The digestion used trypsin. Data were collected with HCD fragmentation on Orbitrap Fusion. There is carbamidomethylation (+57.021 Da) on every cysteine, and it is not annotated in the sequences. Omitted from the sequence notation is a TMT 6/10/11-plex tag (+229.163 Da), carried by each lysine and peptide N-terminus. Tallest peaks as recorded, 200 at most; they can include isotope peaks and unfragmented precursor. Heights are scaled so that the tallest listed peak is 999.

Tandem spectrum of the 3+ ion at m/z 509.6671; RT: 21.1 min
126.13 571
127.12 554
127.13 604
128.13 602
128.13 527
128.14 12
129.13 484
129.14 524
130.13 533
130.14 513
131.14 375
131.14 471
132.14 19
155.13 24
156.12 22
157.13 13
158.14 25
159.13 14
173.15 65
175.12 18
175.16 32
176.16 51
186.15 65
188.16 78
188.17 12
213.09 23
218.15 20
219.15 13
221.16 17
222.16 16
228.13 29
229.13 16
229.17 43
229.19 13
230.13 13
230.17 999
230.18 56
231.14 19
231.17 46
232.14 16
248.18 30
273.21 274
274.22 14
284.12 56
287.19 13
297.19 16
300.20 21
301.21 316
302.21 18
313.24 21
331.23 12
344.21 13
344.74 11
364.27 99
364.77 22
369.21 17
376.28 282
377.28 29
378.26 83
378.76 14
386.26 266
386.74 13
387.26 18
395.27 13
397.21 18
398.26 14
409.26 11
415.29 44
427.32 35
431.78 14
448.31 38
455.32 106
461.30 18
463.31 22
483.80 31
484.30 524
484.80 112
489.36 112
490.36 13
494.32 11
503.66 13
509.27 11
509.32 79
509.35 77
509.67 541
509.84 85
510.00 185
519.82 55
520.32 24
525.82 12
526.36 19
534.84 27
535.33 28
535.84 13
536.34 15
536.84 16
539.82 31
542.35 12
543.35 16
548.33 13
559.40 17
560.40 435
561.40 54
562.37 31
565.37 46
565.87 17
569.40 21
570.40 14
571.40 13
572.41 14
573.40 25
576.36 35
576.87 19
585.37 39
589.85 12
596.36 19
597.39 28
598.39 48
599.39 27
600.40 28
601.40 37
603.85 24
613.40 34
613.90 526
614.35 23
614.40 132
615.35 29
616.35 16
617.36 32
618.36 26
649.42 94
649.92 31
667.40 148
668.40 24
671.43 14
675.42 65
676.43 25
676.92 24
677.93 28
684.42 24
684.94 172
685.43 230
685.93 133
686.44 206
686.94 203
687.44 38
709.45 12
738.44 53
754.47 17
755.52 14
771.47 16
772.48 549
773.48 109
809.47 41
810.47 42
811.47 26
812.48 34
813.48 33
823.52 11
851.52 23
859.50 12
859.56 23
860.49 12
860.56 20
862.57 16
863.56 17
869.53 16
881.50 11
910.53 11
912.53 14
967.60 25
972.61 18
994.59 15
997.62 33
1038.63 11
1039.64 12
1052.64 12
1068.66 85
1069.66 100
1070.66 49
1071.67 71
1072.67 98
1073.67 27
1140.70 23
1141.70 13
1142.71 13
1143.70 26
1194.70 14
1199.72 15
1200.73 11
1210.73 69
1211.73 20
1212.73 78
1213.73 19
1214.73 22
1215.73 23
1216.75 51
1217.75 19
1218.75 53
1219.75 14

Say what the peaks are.
tag reporter at 126.13, tag reporter at 127.12, tag reporter at 127.13, tag reporter at 128.13, tag reporter at 128.13, tag reporter at 128.14, tag reporter at 129.13, tag reporter at 129.14, tag reporter at 130.13, tag reporter at 130.14, tag reporter at 131.14, tag reporter at 131.14, tag reporter M+1 at 132.14, int(PD) at 213.09, intact tag at 230.17, intact tag M+1 at 231.17, a1 at 273.21, a1 M+1 at 274.22, int(PDA) at 284.12, b1 at 301.21, b1 M+1 at 302.21, y1 at 376.28, y1 M+1 at 377.28, b3²⁺ at 378.26, b3²⁺ M+1 at 378.76, y5²⁺ at 386.74, int(PDAL) at 397.21, b2 at 398.26, int(PK-CO) at 427.32, int(PK) at 455.32, b5²⁺ at 484.30, b5²⁺ M+1 at 484.80, y2 at 489.36, y2 M+1 at 490.36, parent-H2O³⁺ at 503.66, parent³⁺ at 509.67, parent³⁺ M+1 at 510.00, b6²⁺ at 519.82, b6²⁺ M+1 at 520.32, y3 at 560.40, y3 M+1 at 561.40, y6²⁺ at 565.37, y6²⁺ M+1 at 565.87, b7²⁺ at 576.36, b7²⁺ M+1 at 576.87, y7²⁺ at 613.90, y7²⁺ M+1 at 614.40, int(PKPD) at 667.40, int(PKPD) M+1 at 668.40, y4 at 675.42, y4 M+1 at 676.43, int(PKPDA) at 738.44, y5-H2O at 754.47, b3 at 755.52, y5 at 772.48, y5 M+1 at 773.48, int(PKPDAL) at 851.52, b5 at 967.60, b6 at 1038.63, b6 M+1 at 1039.64

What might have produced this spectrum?
1) APKPDALK, 99%

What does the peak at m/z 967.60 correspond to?
The identity of the m/z 967.60 peak is b5: the first 5 residues (APKPD), charge 1+.

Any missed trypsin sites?
It has none.